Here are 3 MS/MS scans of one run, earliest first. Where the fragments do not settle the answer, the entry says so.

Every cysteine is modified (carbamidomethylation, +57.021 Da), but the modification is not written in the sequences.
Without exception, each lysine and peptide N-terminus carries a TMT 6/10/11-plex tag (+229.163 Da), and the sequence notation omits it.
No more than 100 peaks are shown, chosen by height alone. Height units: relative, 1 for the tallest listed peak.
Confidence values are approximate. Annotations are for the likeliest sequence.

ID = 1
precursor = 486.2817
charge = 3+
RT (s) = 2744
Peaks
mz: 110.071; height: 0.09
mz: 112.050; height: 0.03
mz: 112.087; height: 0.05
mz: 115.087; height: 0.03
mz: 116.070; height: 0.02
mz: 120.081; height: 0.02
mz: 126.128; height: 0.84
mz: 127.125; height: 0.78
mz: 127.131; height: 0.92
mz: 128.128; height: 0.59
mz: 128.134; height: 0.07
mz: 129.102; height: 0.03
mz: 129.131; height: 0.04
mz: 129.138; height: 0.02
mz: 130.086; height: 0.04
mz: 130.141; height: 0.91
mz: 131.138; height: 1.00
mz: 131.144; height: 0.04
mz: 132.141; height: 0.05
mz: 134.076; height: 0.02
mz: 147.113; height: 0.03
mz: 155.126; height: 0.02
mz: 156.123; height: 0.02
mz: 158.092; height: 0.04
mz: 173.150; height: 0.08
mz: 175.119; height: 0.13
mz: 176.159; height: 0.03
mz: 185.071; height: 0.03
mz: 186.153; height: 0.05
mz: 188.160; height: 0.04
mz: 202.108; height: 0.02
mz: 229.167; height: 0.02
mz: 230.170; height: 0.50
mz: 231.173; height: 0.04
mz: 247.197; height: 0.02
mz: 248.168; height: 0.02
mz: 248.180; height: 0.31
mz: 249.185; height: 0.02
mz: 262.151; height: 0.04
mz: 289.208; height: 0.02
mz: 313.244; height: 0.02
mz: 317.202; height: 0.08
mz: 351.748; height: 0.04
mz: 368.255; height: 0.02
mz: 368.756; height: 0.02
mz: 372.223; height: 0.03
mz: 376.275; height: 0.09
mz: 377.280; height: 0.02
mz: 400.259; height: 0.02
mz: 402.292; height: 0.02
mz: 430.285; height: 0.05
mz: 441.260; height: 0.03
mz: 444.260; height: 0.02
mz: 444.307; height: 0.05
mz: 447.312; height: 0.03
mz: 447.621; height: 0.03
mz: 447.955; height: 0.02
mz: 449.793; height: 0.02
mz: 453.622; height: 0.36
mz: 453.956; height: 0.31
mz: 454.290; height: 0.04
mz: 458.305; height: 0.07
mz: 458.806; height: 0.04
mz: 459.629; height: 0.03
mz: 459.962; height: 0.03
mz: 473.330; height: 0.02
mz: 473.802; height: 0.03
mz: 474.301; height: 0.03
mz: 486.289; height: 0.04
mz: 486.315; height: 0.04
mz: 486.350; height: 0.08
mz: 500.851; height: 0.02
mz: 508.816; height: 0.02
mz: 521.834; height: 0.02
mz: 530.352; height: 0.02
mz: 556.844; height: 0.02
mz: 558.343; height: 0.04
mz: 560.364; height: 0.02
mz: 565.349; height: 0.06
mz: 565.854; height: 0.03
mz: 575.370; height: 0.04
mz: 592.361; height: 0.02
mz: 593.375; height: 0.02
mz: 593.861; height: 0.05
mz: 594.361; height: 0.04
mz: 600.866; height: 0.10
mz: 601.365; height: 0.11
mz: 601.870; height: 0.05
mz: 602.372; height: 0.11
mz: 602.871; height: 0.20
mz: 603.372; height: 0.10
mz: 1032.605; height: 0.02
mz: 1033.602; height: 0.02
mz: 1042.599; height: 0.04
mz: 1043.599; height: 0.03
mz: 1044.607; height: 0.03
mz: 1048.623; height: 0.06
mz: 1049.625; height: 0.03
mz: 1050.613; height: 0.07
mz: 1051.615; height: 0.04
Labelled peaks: y_1 +R at 175.119, y_2 +S at 262.151, b_1 +S at 317.202, b_2 +L at 430.285, b_3 +Q at 558.343, b_4 2+ +K at 458.305, y_1-NH3 at 158.092, y_4-H3PO4 at 444.260, y_7-H3PO4 2+ at 521.834, b_4-NH3 2+ at 449.793, a_1 at 289.208, a_2 at 402.292, a_3 at 530.352, parent-H3PO4 3+ at 453.622, immonium R-NH3 at 112.087, tag ion at 230.170, reporter at 126.128, reporter at 127.125, reporter at 127.131, reporter at 128.128, reporter at 128.134, reporter at 129.131, reporter at 129.138, reporter at 130.141, reporter at 131.138, reporter at 131.144, reporter isotope at 132.141, tag ion isotope at 231.173, parent-H3PO4 3+ isotope at 453.956, parent-H3PO4 3+ 2nd isotope at 454.290, b_4 2+ isotope at 458.806
Proposed peptides:
#1 SLQKLS[+79.9663]SR - fairly confident
Theoretical neutral mass: 1455.8216 Da
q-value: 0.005

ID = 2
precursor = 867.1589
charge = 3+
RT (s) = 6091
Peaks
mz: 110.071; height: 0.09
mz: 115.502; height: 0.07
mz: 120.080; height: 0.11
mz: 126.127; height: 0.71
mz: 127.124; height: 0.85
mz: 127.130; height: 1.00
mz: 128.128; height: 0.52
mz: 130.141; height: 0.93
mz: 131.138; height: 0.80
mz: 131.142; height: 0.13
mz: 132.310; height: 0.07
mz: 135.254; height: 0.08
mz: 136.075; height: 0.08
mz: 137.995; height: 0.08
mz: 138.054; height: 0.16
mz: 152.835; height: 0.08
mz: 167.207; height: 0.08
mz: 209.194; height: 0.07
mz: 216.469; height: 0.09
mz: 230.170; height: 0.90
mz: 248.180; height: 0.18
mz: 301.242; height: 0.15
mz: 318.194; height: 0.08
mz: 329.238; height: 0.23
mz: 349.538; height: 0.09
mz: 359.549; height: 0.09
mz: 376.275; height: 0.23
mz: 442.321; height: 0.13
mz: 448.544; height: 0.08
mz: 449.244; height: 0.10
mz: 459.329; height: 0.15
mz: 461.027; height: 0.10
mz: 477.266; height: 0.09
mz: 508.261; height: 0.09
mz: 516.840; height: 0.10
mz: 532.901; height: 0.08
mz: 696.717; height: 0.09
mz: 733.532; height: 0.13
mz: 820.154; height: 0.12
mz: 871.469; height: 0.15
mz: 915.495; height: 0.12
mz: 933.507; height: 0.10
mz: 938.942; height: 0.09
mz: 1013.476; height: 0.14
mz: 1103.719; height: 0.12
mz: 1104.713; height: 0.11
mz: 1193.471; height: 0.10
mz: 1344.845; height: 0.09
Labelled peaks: none
Proposed peptides: not identified

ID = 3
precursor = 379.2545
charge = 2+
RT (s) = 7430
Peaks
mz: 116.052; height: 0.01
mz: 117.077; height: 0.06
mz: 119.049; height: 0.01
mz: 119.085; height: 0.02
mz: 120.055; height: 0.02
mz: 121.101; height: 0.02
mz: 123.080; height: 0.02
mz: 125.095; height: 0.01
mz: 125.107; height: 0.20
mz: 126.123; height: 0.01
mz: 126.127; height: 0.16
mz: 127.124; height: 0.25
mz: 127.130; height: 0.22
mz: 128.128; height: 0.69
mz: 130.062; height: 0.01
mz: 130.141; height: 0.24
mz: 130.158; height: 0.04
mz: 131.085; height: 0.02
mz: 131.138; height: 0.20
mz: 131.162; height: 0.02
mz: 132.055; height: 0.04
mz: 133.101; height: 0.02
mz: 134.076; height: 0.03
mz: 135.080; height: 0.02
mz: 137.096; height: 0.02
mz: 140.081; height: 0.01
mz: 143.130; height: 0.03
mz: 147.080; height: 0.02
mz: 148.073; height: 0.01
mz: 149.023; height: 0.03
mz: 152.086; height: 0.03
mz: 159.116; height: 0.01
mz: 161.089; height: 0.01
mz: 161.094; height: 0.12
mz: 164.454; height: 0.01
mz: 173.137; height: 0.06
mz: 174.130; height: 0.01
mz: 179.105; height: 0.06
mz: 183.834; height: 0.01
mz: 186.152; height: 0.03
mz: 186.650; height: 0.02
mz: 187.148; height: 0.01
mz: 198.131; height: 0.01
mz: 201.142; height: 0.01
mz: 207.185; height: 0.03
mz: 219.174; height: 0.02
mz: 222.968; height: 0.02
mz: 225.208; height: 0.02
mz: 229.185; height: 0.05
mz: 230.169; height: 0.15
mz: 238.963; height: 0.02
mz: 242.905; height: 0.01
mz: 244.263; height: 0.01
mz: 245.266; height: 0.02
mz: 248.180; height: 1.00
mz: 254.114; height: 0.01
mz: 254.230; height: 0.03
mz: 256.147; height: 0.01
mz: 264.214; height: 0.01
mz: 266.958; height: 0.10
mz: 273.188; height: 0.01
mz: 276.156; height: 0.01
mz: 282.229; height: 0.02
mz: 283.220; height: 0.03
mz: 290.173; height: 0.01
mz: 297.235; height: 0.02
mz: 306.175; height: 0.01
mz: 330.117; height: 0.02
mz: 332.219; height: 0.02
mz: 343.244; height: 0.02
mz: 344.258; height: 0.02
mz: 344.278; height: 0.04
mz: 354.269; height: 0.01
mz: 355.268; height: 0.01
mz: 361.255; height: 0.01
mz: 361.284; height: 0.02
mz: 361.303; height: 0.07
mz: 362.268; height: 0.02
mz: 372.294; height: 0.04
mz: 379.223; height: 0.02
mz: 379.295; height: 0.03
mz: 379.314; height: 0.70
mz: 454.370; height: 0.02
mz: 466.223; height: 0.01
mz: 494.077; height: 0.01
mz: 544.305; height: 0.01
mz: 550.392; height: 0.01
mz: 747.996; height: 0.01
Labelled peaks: none
Proposed peptides: unidentified

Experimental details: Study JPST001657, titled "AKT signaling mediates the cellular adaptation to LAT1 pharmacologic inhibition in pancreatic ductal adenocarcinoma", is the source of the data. Sample organism: Homo sapiens. Proteolytic enzyme: trypsin. Spectra were acquired on Q Exactive.